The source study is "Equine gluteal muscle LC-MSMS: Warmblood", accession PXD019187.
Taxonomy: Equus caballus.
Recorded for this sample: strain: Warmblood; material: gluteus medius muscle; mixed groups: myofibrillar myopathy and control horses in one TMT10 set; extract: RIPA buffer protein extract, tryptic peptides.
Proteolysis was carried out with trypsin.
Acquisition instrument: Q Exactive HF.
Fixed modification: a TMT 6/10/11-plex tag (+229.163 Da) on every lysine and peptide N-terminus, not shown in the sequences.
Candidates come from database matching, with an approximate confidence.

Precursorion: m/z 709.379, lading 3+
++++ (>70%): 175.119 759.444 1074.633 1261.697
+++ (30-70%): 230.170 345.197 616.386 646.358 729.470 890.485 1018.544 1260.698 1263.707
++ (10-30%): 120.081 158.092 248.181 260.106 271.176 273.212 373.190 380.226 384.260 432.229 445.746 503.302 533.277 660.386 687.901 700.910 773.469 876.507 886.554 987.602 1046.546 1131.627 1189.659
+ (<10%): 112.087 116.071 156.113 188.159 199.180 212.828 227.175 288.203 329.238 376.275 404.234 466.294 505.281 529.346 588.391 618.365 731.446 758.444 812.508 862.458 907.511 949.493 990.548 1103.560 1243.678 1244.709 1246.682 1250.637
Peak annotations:
- y_1, 175.12
- y_8, 862.46
- y_9, 949.49
- y_10, 1046.55
- y_11, 1103.56
- y_12, 1250.64
- b_1, 329.24
- b_3, 503.30
- b_4, 616.39
- b_5, 729.47
- b_6, 876.51
- y_1-17, 158.09
- b_6-64, 812.51
- a_4, 588.39
- imm R-17, 112.09
- imm F, 120.08
- tag ion, 230.17
Best candidate: VSSLLM[+15.9949]FGPSSETSLLGR 0.98
Modified residues: oxidation on M6
Molecular formula: C90[13C]4H157N22[15N]O30S
Intensity explained: 26%
Source protein: Alpha-protein kinase 3 (ZNF592, A0A3Q2H1S7)
Location: 1547-1564
Species: Equus caballus
Precursor neutral mass: 2125.115 Da
Order taken from the database: S11-G17